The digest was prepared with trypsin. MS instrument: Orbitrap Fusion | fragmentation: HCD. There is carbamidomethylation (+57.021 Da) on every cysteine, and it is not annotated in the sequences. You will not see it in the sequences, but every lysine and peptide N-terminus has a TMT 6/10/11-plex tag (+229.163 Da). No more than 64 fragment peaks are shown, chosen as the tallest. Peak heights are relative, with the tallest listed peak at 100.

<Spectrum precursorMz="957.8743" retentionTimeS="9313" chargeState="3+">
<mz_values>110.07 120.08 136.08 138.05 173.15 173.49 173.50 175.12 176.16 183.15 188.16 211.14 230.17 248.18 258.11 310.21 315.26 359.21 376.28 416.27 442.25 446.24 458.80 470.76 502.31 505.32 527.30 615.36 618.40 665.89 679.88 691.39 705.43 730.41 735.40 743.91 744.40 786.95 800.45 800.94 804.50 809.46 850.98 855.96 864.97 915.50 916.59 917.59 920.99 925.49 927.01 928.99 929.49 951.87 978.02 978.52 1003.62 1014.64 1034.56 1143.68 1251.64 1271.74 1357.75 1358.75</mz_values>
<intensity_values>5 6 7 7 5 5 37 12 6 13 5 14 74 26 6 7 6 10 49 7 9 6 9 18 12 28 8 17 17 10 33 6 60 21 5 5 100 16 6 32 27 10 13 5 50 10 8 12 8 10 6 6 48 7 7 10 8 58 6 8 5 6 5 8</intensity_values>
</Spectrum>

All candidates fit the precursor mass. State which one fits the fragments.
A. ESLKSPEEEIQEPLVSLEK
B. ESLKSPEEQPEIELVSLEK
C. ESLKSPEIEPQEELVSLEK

A, which is ESLKSPEEEIQEPLVSLEK. Matched b and y ion counts: 25 for A, 19 for B and 16 for C.

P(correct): 99%
Labelled peaks:
mz,ion
744.40,b9++
230.17,whole tag
705.43,y4+
1014.64,y7+
864.97,b11++
376.28,y1+
929.49,b12++
679.88,b8++
800.94,b10++
505.32,y2+
804.50,y5+
618.40,y3+
615.36,b7++
211.14,int. PL
183.15,int. PL-CO
917.59,y6+
502.31,b5++
978.52,y15++
359.21,b1+
458.80,b4++
1003.62,b5+
1358.75,b8+
916.59,b4+
920.99,b12-NH3++
1143.68,y8+
310.21,int. PLV
951.87,parent-H2O+++
978.02,b13++
1034.56,b14++
446.24,b2+
258.11,int. QE
1271.74,y9+
735.40,b9-H2O++
855.96,b11-H2O++